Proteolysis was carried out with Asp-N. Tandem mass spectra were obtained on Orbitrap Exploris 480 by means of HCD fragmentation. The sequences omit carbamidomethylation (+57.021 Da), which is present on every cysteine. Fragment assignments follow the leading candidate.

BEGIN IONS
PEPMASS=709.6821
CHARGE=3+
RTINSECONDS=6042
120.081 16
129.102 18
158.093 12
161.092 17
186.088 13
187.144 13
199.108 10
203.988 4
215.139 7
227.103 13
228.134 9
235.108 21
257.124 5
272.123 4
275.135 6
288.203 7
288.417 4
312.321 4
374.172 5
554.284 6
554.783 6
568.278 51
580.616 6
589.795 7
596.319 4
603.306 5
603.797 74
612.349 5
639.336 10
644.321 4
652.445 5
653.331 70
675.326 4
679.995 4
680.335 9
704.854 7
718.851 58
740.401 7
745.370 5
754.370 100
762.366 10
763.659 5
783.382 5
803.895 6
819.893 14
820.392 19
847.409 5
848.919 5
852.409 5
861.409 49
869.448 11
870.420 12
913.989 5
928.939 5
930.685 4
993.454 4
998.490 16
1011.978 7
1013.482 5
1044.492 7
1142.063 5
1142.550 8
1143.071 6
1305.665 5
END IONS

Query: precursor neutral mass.
Neutral mass = 3 × (m/z − 1.00728) = 2126.024 Da.

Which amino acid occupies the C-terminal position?
A, alanine.

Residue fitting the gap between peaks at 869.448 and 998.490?
It works out to 129.042, which fits glutamate (E) (residue mass 129.043).

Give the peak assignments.
161.09: y_2 +AA
275.14: y_3 +N
612.35: b_5
740.40: b_6 +Q
869.45: b_7 +E
998.49: b_8 +E
568.28: b_9++ +H
603.80: b_10++ +A
1305.67: b_11 +V
653.33: b_11++
718.85: b_12++ +M
754.37: b_13++ +A
819.89: b_14++ +M
870.42: b_15++ +T
257.12: y_3-H2O
644.32: b_11-H2O++
745.37: b_13-H2O++
861.41: b_15-H2O++
158.09: internal-NA-CO
186.09: internal-NA
187.14: internal-TL-CO
215.14: internal-TL
228.13: internal-NL
820.39: b_14++ 13C

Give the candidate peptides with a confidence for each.
* DRNLIQEEHAVMAMTLNAA	confident